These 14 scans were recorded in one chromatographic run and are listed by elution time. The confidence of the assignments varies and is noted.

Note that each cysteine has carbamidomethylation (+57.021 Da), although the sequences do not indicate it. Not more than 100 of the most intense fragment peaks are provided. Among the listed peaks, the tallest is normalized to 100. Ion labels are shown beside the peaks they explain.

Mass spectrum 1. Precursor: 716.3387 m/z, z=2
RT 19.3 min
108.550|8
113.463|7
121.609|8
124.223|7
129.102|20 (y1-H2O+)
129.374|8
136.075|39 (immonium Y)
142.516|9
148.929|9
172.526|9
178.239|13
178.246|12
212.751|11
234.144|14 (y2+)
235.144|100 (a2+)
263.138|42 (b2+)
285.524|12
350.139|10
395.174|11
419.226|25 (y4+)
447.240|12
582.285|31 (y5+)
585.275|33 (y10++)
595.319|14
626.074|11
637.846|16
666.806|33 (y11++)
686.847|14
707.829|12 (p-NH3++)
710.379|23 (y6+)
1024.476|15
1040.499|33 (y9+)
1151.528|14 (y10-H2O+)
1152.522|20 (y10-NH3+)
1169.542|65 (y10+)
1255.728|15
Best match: VYENTN[Deamidated]KYGQSK (fair); VYEN[Deamidated]TNKYGQSK (speculative)
Too few site-determining ions to place the modification firmly.
Neutral mass: 1430.663 Da

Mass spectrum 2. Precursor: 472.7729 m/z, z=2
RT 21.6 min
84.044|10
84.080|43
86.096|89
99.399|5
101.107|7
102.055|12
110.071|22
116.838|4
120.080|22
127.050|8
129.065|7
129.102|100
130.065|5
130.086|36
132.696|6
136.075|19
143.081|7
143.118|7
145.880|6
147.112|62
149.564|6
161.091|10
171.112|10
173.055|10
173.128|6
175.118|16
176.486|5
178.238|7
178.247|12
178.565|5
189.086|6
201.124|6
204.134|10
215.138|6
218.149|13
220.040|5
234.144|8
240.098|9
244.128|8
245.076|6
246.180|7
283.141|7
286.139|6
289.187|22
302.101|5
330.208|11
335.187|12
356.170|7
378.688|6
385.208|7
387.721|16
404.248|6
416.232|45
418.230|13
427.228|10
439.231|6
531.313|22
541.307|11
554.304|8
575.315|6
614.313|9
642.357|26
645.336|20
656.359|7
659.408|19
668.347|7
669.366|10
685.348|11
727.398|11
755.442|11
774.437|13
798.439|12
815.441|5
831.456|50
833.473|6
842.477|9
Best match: no confident match
Neutral mass: 943.531 Da

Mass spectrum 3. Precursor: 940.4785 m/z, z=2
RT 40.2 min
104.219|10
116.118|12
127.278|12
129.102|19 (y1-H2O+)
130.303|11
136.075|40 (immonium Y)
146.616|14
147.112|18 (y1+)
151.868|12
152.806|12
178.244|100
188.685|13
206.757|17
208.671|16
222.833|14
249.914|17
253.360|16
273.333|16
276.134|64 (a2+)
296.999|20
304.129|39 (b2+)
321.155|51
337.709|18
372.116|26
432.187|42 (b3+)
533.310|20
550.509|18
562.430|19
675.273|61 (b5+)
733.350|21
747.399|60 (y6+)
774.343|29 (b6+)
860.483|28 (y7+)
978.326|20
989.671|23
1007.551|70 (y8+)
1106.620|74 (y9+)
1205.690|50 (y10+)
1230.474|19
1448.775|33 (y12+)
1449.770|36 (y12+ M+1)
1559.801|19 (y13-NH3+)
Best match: [Delta:H(2)C(2)]-NYQNEVVFLSQEQKK (good)
Precursor error: -2.7 ppm; Backbone bonds with an ion: 8 of 14; Neutral mass: 1878.942 Da; Order not shown by the fragments: N1-Y2, N4-E5, S10-K14

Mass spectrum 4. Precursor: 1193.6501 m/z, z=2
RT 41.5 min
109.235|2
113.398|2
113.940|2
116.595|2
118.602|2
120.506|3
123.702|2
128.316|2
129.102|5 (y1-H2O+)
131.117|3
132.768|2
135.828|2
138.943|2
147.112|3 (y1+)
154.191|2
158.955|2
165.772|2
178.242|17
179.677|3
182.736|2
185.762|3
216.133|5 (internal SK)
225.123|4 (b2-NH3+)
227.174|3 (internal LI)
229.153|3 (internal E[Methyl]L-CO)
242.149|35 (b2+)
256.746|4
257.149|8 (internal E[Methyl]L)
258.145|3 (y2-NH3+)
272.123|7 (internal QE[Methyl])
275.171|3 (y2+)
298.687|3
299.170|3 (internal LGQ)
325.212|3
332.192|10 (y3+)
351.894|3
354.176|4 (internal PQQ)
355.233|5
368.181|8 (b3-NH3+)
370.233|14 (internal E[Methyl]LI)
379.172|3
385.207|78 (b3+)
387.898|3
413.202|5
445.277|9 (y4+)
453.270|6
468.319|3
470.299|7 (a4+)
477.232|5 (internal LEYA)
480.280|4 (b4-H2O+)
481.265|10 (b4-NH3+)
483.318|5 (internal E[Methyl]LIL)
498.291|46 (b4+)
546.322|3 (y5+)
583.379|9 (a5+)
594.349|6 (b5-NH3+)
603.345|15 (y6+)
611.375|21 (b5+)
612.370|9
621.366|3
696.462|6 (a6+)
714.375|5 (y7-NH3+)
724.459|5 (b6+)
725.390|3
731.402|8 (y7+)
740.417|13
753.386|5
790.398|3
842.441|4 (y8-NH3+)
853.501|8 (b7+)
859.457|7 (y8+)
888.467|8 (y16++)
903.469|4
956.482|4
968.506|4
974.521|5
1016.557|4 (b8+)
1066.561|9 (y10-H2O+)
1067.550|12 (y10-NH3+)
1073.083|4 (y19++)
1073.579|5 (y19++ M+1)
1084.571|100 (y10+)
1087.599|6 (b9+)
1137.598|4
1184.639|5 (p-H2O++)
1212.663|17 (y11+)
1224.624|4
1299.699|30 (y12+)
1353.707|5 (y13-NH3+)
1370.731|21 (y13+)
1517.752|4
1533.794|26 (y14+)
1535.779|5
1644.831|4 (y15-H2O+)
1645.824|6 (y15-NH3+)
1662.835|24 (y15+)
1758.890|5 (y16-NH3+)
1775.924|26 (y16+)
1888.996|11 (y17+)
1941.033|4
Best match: IQE[Methyl]LILEYASKPQQQGTLGQK (good)
Precursor error: -2.0 ppm; Backbone bonds with an ion: 18 of 20; Neutral mass: 2385.286 Da; Order not shown by the fragments: I1-Q2, P12-Q13

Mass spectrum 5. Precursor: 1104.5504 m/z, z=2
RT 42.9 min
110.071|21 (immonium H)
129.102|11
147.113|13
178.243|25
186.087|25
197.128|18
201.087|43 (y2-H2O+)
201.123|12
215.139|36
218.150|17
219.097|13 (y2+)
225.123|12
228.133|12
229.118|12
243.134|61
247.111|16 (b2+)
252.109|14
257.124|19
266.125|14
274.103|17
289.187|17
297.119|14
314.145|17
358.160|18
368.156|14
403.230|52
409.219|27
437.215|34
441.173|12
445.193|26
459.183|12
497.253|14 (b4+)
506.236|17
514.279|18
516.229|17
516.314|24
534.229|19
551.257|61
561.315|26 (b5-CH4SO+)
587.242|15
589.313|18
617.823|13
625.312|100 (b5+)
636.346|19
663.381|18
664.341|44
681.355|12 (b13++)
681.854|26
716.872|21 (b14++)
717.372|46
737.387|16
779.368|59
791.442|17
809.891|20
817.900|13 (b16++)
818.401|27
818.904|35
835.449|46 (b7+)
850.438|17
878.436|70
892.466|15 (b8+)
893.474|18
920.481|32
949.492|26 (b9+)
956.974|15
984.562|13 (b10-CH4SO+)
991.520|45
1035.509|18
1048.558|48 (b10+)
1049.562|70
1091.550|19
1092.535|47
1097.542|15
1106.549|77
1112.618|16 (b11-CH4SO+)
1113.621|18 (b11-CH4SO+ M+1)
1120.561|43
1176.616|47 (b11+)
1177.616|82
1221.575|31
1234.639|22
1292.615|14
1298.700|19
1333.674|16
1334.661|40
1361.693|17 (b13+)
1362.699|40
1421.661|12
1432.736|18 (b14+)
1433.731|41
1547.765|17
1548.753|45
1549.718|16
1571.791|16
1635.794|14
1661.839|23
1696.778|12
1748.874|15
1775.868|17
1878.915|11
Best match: VM[Oxidation]IHQPLGGVQGQASDIEIEA (firm)
Precursor error: -1.4 ppm; Backbone bonds with an ion: 12 of 20; Protein match: ATP-dependent Clp protease proteolytic subunit (clpP, A0A2M8M9X5); Neutral mass: 2207.086 Da; Order not shown by the fragments: V1-M2, I3-H4, P6-L7, G12-Q13, S15-D16, I17-I19, E20-A21

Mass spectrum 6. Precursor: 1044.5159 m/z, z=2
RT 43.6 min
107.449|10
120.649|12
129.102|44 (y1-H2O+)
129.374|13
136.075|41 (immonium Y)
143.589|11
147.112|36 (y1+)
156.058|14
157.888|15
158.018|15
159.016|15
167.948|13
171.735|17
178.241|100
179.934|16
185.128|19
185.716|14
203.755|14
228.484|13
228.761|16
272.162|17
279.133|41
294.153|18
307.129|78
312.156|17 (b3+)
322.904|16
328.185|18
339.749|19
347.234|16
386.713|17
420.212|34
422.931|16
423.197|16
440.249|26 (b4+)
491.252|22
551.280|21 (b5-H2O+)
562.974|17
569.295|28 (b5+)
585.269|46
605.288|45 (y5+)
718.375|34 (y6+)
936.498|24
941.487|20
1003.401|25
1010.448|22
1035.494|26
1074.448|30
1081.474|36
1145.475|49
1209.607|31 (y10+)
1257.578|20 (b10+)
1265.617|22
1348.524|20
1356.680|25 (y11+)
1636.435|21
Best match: [Delta:H(2)C(2)]-LGDKEYFNTYIITQNDK (fair)
Neutral mass: 2087.017 Da

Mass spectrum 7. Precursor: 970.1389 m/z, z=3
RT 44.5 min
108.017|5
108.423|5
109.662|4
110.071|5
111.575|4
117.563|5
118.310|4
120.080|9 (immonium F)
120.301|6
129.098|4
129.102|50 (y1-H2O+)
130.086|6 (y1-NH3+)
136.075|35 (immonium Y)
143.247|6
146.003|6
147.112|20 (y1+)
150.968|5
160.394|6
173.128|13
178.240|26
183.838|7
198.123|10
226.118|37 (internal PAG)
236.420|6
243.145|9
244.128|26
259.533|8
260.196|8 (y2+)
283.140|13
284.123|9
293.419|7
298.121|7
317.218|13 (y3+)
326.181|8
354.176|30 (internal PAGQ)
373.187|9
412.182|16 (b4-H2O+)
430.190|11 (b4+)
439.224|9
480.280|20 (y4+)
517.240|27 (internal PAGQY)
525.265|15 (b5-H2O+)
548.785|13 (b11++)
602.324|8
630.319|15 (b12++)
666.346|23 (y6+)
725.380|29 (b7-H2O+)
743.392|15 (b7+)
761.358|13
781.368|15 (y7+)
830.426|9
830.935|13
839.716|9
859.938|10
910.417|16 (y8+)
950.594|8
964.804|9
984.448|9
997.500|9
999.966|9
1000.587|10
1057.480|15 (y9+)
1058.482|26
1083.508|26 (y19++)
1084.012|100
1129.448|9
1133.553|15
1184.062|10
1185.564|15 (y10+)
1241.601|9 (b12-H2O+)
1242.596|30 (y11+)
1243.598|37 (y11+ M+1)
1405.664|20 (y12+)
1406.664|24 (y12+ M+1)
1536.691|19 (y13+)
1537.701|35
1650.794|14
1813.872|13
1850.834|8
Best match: EGN[Deamidated]KITVPAGQYIMYGKFEDGEYGIK (firm)
Precursor error: -1.8 ppm; Backbone bonds with an ion: 16 of 25; Neutral mass: 2907.395 Da; Order not shown by the fragments: E1-K4, I5-V7, P8-Q11, G21-E22

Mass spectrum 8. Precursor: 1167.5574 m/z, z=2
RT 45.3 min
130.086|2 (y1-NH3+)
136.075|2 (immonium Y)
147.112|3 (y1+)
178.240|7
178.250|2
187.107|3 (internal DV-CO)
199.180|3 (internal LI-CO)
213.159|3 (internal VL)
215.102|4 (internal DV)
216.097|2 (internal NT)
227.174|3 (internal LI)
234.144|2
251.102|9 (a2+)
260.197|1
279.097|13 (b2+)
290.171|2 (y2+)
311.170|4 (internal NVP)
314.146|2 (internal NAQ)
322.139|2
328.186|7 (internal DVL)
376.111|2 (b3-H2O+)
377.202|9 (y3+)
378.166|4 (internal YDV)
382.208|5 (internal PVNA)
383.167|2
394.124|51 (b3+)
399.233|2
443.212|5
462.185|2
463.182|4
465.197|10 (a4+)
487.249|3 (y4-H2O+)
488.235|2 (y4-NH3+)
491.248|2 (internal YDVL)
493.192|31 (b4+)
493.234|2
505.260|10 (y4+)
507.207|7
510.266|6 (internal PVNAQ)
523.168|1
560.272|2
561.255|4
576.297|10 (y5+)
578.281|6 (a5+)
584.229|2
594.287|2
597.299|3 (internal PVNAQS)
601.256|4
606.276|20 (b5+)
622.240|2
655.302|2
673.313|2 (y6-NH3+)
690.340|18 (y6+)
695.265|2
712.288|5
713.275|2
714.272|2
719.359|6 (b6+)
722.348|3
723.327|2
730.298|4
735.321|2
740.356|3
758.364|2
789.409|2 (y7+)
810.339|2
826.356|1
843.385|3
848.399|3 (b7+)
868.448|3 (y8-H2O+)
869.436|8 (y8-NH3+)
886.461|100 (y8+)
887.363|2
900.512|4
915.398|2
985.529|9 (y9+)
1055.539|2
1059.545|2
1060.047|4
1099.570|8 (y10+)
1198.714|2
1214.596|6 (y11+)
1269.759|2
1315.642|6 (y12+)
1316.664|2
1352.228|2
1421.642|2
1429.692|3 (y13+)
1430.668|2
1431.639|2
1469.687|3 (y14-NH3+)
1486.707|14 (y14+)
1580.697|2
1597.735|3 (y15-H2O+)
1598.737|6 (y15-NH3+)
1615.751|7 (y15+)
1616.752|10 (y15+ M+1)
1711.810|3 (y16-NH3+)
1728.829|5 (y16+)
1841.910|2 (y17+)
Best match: DYDVLIEGNTDNVPVNAQSE[Methyl]K (good)
Precursor error: -0.9 ppm; Backbone bonds with an ion: 19 of 20; Neutral mass: 2333.100 Da; Order not shown by the fragments: D1-Y2

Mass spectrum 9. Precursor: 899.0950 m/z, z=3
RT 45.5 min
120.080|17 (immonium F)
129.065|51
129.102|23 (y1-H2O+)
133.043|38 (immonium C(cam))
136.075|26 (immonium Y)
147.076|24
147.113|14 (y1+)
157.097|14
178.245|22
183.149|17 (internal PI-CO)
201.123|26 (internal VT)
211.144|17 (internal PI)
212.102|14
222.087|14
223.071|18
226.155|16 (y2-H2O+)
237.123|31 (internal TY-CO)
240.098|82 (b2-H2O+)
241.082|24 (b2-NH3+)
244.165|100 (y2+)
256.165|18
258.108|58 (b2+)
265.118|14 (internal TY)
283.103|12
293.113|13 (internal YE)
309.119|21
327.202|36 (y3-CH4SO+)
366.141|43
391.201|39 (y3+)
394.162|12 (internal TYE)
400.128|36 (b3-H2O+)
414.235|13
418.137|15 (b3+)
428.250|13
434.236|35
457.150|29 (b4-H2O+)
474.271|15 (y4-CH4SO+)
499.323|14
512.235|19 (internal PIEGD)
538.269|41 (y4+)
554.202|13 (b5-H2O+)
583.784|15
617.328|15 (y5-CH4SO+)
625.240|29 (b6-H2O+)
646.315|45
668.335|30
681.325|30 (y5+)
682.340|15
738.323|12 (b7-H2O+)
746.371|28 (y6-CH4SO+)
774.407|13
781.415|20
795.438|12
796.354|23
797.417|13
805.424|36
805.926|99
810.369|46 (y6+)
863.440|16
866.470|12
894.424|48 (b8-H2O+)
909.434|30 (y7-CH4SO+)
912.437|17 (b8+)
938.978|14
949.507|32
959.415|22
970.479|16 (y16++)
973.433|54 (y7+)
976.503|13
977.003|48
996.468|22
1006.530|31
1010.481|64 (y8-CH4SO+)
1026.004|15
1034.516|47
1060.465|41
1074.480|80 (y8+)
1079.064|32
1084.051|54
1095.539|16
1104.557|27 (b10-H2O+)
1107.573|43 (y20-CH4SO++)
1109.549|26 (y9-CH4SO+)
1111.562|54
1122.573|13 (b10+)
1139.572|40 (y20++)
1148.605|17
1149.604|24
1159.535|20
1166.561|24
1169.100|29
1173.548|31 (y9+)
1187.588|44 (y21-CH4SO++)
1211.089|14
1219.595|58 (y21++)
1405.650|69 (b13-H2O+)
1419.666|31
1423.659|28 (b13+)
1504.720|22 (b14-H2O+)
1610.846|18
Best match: EQCGPALRPIEGDVVTYEE[Methyl]FM[Oxidation]PK (good)
Precursor error: -1.4 ppm; Backbone bonds with an ion: 15 of 22; Neutral mass: 2694.263 Da; Order not shown by the fragments: E1-Q2, G4-L7, P9-I10, E11-D13

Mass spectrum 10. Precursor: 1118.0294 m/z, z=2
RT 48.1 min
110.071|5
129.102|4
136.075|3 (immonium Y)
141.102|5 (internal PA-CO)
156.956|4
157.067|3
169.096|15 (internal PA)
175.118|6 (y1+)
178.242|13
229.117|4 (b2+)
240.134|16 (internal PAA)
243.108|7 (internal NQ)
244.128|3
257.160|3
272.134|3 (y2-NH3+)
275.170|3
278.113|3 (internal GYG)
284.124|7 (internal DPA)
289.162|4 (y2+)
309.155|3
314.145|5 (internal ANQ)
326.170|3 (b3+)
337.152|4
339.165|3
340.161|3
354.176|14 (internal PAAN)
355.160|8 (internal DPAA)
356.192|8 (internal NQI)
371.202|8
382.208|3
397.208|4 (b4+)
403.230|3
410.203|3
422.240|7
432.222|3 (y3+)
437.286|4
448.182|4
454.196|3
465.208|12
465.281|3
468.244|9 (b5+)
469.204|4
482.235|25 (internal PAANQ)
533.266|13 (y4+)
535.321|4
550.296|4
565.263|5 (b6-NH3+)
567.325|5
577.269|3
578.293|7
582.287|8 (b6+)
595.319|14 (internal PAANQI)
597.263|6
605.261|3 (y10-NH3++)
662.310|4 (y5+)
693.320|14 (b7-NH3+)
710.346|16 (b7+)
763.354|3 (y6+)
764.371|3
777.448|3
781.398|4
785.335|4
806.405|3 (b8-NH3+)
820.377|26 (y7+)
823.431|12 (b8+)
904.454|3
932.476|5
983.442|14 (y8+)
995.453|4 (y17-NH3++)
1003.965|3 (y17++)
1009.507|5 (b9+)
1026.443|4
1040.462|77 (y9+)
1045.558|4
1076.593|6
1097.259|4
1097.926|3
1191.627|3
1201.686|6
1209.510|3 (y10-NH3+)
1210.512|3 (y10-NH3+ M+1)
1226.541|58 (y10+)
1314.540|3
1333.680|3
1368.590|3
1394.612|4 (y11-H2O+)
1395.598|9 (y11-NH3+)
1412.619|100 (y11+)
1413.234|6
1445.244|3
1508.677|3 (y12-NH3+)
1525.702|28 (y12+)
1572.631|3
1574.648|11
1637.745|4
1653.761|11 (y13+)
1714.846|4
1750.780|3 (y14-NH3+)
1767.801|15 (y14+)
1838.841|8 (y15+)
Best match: IDPAANQIWWGYGTETE[Methyl]NR (good)
Precursor error: +2.2 ppm; Backbone bonds with an ion: 17 of 18; Neutral mass: 2234.044 Da; Order not shown by the fragments: I1-D2

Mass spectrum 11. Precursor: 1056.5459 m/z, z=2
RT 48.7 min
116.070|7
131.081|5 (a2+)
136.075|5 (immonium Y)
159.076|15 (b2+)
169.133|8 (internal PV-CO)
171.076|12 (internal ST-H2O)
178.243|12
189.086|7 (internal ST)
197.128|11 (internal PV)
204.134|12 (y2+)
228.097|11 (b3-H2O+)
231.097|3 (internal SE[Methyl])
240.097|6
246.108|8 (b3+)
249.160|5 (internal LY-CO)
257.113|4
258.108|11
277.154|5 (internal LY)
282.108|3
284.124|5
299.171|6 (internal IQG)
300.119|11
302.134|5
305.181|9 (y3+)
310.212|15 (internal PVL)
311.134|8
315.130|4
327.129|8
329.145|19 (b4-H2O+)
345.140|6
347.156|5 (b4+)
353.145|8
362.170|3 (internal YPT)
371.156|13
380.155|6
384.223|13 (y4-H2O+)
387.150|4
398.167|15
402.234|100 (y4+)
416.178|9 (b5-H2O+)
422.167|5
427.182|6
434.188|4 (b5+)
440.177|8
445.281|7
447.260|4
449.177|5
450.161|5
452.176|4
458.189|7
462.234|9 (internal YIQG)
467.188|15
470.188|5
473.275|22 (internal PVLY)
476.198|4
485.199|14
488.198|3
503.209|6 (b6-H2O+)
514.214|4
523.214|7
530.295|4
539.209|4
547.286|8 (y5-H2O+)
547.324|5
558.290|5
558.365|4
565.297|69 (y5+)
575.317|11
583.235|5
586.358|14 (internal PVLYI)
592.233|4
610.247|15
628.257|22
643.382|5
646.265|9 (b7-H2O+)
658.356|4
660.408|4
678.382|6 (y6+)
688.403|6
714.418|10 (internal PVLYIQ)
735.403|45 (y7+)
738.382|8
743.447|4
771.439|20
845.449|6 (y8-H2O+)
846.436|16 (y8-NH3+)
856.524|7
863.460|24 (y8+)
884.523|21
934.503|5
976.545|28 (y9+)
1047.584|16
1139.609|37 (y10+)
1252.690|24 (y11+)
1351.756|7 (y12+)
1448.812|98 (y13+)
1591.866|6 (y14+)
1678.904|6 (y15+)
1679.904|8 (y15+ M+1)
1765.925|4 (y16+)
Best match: SASTSSE[Methyl]PVLYIQGIYPTGK (good)
Precursor error: -0.7 ppm; Backbone bonds with an ion: 17 of 19; Neutral mass: 2111.077 Da; Order not shown by the fragments: S1-A2, G19-K20

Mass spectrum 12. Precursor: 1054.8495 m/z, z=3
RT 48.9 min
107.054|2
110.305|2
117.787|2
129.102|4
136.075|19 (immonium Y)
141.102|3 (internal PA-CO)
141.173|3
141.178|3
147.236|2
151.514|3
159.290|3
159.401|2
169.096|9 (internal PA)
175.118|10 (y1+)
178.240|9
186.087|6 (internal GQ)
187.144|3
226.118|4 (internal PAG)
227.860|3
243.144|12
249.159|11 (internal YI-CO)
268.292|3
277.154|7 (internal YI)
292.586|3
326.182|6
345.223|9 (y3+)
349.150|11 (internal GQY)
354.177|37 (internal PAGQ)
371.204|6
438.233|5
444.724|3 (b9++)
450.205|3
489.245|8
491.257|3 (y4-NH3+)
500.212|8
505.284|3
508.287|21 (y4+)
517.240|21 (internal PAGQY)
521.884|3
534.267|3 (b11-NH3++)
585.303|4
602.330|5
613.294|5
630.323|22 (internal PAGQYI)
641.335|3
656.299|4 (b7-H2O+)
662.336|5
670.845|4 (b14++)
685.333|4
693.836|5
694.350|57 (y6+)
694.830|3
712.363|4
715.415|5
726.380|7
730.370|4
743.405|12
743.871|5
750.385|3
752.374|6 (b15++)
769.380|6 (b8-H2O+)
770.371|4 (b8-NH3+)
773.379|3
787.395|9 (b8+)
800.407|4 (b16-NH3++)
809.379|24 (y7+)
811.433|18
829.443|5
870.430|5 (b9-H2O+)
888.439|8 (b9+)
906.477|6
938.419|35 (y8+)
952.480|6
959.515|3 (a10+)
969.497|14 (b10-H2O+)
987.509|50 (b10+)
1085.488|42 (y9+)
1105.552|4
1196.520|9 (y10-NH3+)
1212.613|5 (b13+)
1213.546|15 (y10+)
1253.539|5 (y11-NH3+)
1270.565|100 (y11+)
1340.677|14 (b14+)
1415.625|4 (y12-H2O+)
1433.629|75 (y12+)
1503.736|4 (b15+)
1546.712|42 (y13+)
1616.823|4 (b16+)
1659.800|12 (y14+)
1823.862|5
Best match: GTKN[Deamidated]GNTITVPAGQYILYGQFEDGEYGIR (fair); GTKNGN[Deamidated]TITVPAGQYILYGQFEDGEYGIR (speculative)
Too few site-determining ions to place the modification firmly.
Neutral mass: 3161.527 Da

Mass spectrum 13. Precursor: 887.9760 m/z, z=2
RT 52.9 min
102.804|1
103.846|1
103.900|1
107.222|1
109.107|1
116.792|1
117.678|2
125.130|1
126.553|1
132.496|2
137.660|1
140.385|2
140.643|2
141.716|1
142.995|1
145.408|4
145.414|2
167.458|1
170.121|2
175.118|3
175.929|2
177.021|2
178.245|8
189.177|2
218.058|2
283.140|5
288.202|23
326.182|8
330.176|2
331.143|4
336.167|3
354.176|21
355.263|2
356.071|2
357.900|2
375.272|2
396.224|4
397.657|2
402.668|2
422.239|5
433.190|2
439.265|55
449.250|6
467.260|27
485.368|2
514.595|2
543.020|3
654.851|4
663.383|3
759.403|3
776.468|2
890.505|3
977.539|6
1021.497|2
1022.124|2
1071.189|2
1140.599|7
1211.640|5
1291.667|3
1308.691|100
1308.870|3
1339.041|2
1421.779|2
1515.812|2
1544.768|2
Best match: none found
Neutral mass: 1773.937 Da

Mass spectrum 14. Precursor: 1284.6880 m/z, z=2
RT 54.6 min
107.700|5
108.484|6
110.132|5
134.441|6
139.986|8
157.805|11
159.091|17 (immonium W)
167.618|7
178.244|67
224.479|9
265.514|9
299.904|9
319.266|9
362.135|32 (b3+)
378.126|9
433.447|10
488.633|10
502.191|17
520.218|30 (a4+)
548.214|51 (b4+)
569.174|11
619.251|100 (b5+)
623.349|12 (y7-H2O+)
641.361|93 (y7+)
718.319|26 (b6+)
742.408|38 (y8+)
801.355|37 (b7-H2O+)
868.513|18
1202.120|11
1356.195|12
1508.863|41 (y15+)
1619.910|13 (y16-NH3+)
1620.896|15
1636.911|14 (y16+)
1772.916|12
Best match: [Delta:H(2)C(2)]-YGDWAVTIQPLTDKLVTPPASAAK (tentative)
Neutral mass: 2567.361 Da

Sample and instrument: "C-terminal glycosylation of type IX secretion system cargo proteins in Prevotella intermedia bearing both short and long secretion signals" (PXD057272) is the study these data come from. The specimen is from Prevotella intermedia ATCC 25611 = DSM 20706. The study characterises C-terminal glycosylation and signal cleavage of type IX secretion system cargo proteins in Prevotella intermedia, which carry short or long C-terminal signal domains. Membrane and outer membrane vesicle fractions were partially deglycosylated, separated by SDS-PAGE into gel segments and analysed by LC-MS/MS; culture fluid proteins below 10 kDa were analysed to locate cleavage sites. Enzymatic digestion was performed using trypsin. Acquisition: HCD on Orbitrap Fusion Lumos.